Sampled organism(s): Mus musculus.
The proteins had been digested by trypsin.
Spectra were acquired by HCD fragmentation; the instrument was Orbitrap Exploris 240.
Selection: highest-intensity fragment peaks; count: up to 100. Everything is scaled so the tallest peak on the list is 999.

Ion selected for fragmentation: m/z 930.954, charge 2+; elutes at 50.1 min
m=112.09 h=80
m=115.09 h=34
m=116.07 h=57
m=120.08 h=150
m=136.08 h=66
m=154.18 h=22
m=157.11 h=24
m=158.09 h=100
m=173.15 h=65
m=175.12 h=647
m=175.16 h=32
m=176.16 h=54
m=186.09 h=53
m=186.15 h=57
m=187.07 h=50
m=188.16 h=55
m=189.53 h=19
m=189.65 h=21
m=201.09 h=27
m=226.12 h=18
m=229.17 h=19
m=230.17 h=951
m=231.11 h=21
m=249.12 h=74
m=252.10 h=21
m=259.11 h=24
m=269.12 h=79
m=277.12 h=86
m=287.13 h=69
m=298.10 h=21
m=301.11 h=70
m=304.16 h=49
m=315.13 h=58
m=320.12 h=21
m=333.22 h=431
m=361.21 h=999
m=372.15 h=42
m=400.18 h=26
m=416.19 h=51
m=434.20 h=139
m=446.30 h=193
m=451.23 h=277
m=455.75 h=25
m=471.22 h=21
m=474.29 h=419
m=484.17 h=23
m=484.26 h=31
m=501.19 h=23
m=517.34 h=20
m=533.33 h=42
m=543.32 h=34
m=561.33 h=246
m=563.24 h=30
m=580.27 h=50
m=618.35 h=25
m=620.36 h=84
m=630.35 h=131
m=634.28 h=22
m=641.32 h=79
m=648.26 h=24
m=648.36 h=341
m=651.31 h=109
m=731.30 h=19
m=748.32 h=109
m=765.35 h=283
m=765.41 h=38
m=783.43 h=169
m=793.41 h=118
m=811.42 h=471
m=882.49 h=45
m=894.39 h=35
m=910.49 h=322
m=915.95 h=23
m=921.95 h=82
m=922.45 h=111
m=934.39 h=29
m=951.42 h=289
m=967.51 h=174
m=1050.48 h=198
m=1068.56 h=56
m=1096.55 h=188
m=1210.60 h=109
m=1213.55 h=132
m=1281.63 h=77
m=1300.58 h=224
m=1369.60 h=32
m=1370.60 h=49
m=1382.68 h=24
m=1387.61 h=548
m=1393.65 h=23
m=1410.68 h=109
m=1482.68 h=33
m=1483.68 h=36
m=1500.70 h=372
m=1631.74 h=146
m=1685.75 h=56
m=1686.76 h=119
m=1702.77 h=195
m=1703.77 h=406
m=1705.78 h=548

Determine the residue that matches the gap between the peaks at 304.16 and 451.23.
The residue matching the gap of 147.07 is phenylalanine (F), residue mass 147.07.

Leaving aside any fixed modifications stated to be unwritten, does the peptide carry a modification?
Yes. The peptide carries the following: a TMT 6/10/11-plex tag on the N-terminus.

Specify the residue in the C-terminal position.
Arginine, i.e. R.

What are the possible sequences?
#1 (tmt)-MISSYVGENAEFER	99%

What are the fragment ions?
y1 = 175.12; y2 = 304.16; y3 = 451.23; y4 = 580.27; y5 = 651.31; y6 = 765.35; y7 = 894.39; y8 = 951.42; y9 = 1050.48; y10 = 1213.55; y11 = 1300.58; y12 = 1387.61; y13 = 1500.70; b1 = 361.21; b2 = 474.29; b3 = 561.33; b4 = 648.36; b5 = 811.42; b6 = 910.49; b7 = 967.51; b8 = 1096.55; b9 = 1210.60; b10 = 1281.63; b11 = 1410.68; y1-H2O = 157.11; y1-NH3 = 158.09; y2-NH3 = 287.13; y3-NH3 = 434.20; y4-NH3 = 563.24; y5-NH3 = 634.28; y6-NH3 = 748.32; y8-NH3 = 934.39; y12-H2O = 1369.60; y12-NH3 = 1370.60; y13-H2O = 1482.68; b3-H2O = 543.32; b4-H2O = 630.35; b5-H2O = 793.41; b11-NH3 = 1393.65; a1 = 333.22; a2 = 446.30; a3 = 533.33; a4 = 620.36; a5 = 783.43; a6 = 882.49; a8 = 1068.56; a11 = 1382.68; parent-H2O++ = 921.95; parent-NH3++ = 922.45; int(NA) = 186.09; int(GE) = 187.07; int(AE) = 201.09; int(EF-CO) = 249.12; int(EF-H2O) = 259.11; int(EF) = 277.12; int(GEN) = 301.11; int(ENA) = 315.13; int(GENA) = 372.15; int(VGEN) = 400.18; immonium R-NH3 = 112.09; immonium F = 120.08; immonium Y = 136.08; whole tag = 230.17; y13-H2O M+1 = 1483.68

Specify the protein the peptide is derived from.
Succinyl-CoA:3-ketoacid coenzyme A transferase 1, mitochondrial (Oxct1, Q9D0K2), residues 111 to 124.

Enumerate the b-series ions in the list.
b1, b2, b3, b4, b5, b6, b7, b8, b9, b10 and b11.

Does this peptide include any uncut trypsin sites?
Zero missed sites.

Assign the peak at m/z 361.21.
Ion: b1. m/z: 361.21. Corresponds to the first residue (M), charge 1+.